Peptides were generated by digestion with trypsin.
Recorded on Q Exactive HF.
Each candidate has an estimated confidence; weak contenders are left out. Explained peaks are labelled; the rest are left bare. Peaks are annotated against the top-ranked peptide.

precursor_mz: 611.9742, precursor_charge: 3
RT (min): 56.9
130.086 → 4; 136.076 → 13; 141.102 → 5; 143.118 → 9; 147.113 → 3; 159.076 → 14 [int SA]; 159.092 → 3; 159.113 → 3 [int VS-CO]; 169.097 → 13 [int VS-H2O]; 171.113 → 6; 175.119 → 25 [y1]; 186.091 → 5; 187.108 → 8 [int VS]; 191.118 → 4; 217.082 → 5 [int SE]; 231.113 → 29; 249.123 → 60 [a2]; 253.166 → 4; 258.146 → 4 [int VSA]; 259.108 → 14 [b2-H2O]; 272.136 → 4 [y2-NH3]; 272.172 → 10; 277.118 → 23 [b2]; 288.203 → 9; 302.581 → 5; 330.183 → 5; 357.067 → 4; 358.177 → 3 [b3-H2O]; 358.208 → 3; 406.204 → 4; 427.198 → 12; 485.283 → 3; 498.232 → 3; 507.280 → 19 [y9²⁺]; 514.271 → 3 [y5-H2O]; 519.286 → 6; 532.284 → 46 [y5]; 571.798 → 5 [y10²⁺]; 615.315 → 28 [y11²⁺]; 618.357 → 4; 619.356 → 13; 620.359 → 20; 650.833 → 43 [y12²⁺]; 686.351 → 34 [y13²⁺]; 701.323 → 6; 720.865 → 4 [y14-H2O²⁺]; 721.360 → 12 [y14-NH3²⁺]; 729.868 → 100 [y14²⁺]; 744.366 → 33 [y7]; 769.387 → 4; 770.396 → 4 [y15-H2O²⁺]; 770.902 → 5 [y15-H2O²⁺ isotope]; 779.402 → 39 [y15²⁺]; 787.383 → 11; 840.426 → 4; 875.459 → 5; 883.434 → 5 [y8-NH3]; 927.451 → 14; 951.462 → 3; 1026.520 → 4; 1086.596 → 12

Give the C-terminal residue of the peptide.
Arginine (R)

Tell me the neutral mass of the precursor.
1832.901 Da = 3 × (m/z − 1.00728).

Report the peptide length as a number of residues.
Peptide length = 17 residues.

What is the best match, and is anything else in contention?
EFVSAASELRPDSGVNR, probability 99%

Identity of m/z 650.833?
The peak at m/z 650.833 belongs to y12²⁺, i.e. the last 12 residues (ASELRPDSGVNR), charge 2+.

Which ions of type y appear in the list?
y1, y5, y7, y9, y10, y11, y12, y13, y14 and y15.